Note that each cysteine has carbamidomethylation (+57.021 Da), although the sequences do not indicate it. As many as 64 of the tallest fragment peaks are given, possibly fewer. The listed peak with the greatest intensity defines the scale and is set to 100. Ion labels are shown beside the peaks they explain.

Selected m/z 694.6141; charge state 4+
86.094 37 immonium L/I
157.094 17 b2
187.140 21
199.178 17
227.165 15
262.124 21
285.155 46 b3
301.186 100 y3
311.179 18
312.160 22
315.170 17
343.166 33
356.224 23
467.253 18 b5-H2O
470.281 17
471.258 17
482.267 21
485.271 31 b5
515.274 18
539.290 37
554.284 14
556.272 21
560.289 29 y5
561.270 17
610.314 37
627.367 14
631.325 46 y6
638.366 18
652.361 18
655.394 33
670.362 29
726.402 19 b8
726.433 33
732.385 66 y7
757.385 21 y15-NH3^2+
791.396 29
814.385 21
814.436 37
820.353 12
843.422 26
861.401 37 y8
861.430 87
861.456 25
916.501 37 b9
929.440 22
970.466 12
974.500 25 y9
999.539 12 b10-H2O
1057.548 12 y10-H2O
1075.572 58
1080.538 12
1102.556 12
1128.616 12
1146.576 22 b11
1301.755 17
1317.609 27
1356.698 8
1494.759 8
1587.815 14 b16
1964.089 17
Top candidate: VGQVTGLAW[Trp->Kynurenin]TEVGGDLLTIETACVPGK (prob. 0.85)
Calculated mass: 2774.4160 Da
Error: +4.0 ppm
Cleavages seen: 13 of 26
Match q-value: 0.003
From protein: Lon protease (lon, P0A9M0)
Protein positions: 595-621
Organism: Escherichia coli
Order taken from the database: V1-G2, V4-T5, G6-A8, T10-E11, V12-L16, L17-T18, C23-V24, P25-K27

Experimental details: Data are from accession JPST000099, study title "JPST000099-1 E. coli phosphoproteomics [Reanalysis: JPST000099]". This sample is of Escherichia coli origin. The sample: extract: phosphopeptide enrichment. Cleavage enzyme: trypsin. Acquisition instrument: TripleTOF 5600.